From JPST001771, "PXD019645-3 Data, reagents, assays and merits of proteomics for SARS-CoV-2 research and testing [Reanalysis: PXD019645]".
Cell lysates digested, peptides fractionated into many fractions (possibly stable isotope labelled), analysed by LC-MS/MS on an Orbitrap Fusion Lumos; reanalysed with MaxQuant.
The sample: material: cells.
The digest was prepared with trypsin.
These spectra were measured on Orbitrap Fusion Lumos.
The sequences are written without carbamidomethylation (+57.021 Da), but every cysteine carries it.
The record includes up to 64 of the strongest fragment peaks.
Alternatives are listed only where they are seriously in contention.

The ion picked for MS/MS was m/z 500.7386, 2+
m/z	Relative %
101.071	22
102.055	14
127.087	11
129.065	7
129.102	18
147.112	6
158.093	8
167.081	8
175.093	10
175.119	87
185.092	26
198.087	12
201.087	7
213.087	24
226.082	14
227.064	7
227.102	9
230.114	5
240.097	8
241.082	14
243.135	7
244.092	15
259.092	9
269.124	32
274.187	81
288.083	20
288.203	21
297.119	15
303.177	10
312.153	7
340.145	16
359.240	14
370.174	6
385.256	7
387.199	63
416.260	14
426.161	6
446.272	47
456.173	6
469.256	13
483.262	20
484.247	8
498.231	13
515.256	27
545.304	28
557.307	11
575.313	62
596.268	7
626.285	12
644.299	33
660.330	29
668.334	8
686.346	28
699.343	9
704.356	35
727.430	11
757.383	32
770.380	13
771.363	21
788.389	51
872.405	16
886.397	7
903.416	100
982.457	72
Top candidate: QDLEQPDR, probability 0.99
PTMs: none
Chemical formula: C40H65N13O17
Mass error: +0.5 ppm
Backbone bonds with an ion: 6 of 7
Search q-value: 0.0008
Measured neutral mass: 999.463 Da
Annotated peaks: 175.12 = y1 | 387.20 = y3 | 644.30 = y5 | 757.38 = y6 | 515.26 = y4 | 101.07 = a1 | 872.41 = y7 | 244.09 = b2 | 226.08 = b2-H2O | 102.06 = imm(E) | 498.23 = y4-NH3 | 626.29 = y5-H2O | 158.09 = y1-NH3 | 596.27 = b5-H2O | 227.06 = b2-NH3 | 370.17 = y3-NH3